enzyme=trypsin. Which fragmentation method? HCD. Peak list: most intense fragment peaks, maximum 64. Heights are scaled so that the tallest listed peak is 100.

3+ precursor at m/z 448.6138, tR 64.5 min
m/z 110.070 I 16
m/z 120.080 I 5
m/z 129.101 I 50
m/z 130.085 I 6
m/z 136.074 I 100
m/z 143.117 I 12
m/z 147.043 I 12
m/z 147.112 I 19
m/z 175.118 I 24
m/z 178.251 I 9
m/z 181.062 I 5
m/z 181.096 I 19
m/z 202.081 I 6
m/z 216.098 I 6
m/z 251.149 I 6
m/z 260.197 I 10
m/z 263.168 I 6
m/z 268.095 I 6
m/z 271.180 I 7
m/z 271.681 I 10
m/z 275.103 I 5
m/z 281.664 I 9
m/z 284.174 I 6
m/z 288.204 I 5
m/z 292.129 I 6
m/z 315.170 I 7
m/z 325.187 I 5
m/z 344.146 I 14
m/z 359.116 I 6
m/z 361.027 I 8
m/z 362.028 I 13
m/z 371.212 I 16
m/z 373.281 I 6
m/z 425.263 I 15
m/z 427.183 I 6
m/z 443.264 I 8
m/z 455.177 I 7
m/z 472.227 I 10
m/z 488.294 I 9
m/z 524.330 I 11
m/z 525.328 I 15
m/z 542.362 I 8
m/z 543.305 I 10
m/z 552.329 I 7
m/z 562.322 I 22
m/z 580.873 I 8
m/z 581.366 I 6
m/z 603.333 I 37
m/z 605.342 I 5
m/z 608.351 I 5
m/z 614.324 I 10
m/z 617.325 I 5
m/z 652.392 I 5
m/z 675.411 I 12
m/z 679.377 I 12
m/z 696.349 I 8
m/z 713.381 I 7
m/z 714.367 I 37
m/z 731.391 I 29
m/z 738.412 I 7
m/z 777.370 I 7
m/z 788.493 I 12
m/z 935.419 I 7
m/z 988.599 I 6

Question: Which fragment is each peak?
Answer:
H immonium	110.070
y1	175.118
y2-17	271.180
y4^2+	281.664
y2	288.204
y3	425.263
b4	443.264
y9-17^2+	543.305
y4	562.322
b6-17	652.392
y5	675.411
y6	788.493
y8	988.599

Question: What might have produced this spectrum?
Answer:
* KLNSILLHHIR - very strong